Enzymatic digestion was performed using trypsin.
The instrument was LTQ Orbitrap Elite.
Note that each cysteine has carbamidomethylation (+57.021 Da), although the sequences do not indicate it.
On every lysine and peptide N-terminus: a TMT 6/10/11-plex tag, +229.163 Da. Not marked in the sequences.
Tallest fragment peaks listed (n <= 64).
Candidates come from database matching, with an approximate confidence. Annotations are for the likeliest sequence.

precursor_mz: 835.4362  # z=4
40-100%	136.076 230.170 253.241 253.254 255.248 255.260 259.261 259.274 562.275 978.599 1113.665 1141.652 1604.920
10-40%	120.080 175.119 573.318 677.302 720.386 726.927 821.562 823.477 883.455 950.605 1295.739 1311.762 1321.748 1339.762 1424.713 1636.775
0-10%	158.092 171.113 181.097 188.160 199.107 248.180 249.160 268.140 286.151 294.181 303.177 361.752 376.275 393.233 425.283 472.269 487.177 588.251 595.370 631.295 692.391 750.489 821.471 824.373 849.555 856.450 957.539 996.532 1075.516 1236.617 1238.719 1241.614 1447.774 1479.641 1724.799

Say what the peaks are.
120.080 -> immonium F, 136.076 -> immonium Y, 158.092 -> y1-NH3, 175.119 -> y1, 230.170 -> tag ion, 286.151 -> y2-NH3, 303.177 -> y2, 393.233 -> b1, 425.283 -> b3^2, 562.275 -> y4, 677.302 -> y5, 726.927 -> b8^2, 750.489 -> b2, 821.562 -> a3, 824.373 -> y6, 849.555 -> b3, 950.605 -> a4, 978.599 -> b4, 1238.719 -> b6, 1311.762 -> a7, 1321.748 -> b7-H2O, 1339.762 -> b7, 1424.713 -> y9

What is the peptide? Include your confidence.
YKVEYPTLYSPDNEKFN[+0.9840]CVQR
Confidence: near certain, 99%

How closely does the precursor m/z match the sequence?
Taking 835.4388 as the calculated m/z, the error equals -3.1 ppm.

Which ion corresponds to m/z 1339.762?
At m/z 1339.762: b7, corresponding to the first 7 residues (YKVEYPT), charge 1+.